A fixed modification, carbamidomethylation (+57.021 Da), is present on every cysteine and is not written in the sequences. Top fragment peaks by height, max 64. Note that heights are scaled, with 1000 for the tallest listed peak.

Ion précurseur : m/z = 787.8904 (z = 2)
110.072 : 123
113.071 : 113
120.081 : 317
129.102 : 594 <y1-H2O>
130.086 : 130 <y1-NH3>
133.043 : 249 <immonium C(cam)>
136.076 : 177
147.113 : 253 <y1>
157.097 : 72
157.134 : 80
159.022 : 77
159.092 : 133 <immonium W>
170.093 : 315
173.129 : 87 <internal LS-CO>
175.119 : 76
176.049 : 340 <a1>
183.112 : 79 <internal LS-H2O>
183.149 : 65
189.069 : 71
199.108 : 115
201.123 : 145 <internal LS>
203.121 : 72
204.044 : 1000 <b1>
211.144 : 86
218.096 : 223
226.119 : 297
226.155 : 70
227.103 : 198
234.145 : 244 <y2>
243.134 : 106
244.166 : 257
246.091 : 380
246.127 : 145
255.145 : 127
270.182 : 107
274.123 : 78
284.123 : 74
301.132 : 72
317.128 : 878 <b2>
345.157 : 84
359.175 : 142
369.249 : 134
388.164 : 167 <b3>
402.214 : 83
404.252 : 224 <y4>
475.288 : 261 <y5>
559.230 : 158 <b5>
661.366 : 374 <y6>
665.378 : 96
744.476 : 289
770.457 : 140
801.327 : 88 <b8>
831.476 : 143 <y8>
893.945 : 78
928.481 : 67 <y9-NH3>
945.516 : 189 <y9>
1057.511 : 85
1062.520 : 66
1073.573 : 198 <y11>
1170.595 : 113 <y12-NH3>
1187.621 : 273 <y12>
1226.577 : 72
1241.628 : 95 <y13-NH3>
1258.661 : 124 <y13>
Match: [+43.0058]-CLANGANGIWAGLSK, probability 0.90
Chemical formula: C67H107N21O21S; Calculated mass: 1573.7671 Da; Error: -0.5 ppm; Matched intensity: 56%; Cleavages seen: 13 of 14; Protein match: Uncharacterized protein (NEMVEDRAFT_v1g246312, A7SN52); Location: 266-280; Species: Nematostella vectensis; Measured neutral mass: 1573.766 Da; Residues whose order the peaks leave open: G12-L13

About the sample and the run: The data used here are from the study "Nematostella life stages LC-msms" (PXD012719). Biological source: Nematostella vectensis. The proteins underwent trypsin digestion. The spectra come from Q Exactive, and fragmentation was by HCD.